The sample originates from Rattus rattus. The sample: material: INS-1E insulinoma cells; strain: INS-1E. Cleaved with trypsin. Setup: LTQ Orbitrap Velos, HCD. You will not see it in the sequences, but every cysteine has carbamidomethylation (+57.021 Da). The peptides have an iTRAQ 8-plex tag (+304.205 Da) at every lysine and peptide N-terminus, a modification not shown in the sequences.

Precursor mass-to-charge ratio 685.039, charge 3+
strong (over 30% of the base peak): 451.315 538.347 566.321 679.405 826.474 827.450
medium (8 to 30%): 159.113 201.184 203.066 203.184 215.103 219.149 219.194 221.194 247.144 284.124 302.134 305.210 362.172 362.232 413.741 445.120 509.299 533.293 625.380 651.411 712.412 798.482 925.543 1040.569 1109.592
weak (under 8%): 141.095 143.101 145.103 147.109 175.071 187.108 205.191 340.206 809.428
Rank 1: GFGIFVDSVDSSSK
Reliability: firm, 99%
Modified residues: only the fixed ones; Calculated mass: 2052.0989 Da; Intensity explained: 76%; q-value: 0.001; Protein: Rap guanine nucleotide exchange factor 2 (Rapgef2, F1M386); Precursor neutral mass: 2052.095 Da; Residues the ladder does not order: S8-D10
Peak annotations: 159.11 [internal SV-CO], 175.07 [internal SS], 187.11 [internal SV], 203.07 [internal DS], 215.10 [internal VD], 219.15 [internal FV-CO], 247.14 [internal FV], 284.12 [internal VDS-H2O], 302.13 [internal VDS], 305.21 [intact tag], 362.17 [internal FVD], 362.23 [b1], 451.32 [y1], 509.30 [b2], 538.35 [y2], 566.32 [b3], 625.38 [y3], 651.41 [a4], 679.41 [b4], 712.41 [y4], 798.48 [a5], 809.43 [y5-H2O], 826.47 [b5], 925.54 [b6], 1040.57 [b7], 1109.59 [b8-H2O]